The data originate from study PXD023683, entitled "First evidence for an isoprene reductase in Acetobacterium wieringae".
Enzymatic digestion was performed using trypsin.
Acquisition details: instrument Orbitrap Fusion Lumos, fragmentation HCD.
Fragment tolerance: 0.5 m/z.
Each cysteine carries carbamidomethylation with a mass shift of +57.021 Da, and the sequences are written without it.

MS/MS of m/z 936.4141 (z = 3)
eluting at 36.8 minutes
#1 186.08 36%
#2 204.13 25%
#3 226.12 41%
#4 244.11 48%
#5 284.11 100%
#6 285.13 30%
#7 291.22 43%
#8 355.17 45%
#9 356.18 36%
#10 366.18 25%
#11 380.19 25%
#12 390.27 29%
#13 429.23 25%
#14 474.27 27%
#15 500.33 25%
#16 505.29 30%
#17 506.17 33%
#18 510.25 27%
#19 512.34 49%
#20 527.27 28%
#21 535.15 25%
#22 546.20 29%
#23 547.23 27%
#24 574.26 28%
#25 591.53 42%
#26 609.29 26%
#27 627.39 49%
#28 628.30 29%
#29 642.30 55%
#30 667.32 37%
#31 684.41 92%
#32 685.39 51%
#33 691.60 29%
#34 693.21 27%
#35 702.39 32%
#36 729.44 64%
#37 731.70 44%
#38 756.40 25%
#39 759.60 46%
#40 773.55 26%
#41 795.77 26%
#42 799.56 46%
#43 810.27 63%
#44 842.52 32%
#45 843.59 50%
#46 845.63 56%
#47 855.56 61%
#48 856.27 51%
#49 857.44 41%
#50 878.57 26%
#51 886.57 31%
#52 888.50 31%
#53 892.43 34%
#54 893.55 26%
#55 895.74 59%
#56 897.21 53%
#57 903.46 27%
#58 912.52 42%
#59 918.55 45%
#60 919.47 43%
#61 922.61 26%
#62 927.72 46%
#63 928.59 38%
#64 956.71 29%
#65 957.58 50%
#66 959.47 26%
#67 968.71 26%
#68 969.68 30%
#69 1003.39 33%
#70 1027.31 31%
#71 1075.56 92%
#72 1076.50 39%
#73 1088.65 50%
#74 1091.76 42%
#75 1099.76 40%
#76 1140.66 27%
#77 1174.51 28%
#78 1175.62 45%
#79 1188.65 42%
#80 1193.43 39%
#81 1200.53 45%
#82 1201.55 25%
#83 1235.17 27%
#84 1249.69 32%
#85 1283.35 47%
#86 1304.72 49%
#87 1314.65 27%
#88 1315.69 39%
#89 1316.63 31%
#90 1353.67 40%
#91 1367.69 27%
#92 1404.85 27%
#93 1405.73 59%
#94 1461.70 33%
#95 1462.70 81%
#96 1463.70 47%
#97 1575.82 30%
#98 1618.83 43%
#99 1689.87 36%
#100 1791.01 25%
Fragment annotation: 204.13 -> y2 | 291.22 -> y3 | 390.27 -> y4 | 505.29 -> y5 | 642.30 -> y6 | 729.44 -> y7 | 842.52 -> y8 | 957.58 -> y9 | 1200.53 -> y11 | 1315.69 -> y12 | 1462.70 -> y13 | 731.70 -> y13++ | 1618.83 -> y15 | 810.27 -> y15++ | 1689.87 -> y16 | 845.63 -> y16++ | 1791.01 -> y17 | 969.68 -> y18++ | 1027.31 -> y19++ | 1091.76 -> y20++ | 855.56 -> y24+++ | 244.11 -> b2 | 527.27 -> b5 | 226.12 -> b2-H2O | 380.19 -> b4-H2O | 510.25 -> b5-NH3 | 609.29 -> b6-NH3 | 1201.55 -> y11 iso1 | 1316.63 -> y12 iso1 | 1463.70 -> y13 iso1
Call: ENPGEVEDFTAGVFDNEN[Deamidated]LSHDVSGK
Reliability: 55%
Alternative assignments: ENPGEVEDFTAGVFDN[Deamidated]ENLSHDVSGK, probability 40%
The doubt is over which residue is modified.
Precursor neutral mass: 2806.220 Da